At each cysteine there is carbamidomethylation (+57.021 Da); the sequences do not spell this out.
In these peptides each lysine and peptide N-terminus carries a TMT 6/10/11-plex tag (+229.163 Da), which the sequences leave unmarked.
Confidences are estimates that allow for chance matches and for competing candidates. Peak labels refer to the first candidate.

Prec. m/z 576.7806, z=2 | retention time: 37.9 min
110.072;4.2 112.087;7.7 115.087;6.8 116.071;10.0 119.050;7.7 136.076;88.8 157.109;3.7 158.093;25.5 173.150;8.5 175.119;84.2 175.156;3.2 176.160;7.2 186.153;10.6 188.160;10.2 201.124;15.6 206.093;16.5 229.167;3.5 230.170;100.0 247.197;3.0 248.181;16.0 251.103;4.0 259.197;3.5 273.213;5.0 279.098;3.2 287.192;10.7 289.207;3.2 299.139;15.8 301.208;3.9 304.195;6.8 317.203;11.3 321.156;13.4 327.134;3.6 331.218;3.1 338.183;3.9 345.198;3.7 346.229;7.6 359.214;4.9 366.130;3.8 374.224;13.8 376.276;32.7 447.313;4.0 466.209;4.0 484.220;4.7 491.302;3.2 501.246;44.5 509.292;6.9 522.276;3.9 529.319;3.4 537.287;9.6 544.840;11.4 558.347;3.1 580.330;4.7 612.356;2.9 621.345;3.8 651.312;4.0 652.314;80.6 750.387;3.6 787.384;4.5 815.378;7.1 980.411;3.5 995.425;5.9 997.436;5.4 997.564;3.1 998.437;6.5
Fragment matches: {"112.087": "imm R-NH3", "136.076": "imm Y", "157.109": "y1-H2O", "158.093": "y1-NH3", "175.119": "y1", "230.170": "tag ion", "251.103": "internal SY", "259.197": "a1", "279.098": "internal YD", "287.192": "b1", "299.139": "internal YY-CO", "321.156": "y2-NH3", "327.134": "internal YY", "338.183": "y2", "346.229": "a2", "366.130": "internal SYD", "374.224": "b2", "484.220": "y3-NH3", "501.246": "y3", "509.292": "a3", "537.287": "b3", "652.314": "b4", "787.384": "a5", "815.378": "b5"}
Rank 1: GSYDYYR, probability 99%
Mods: only the fixed ones
Molecular formula: C50[13C]4H74N11[15N]O16
Calculated mass: 1151.5450 Da
Matched intensity: 67%
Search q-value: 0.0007
Stretches of unproven order: none

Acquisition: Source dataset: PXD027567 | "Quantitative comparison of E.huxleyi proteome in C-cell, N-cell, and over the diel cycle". Sample origin: Emiliania huxleyi. The enzyme used for digestion was trypsin. The spectra come from Q Exactive HF, and fragmentation was by HCD.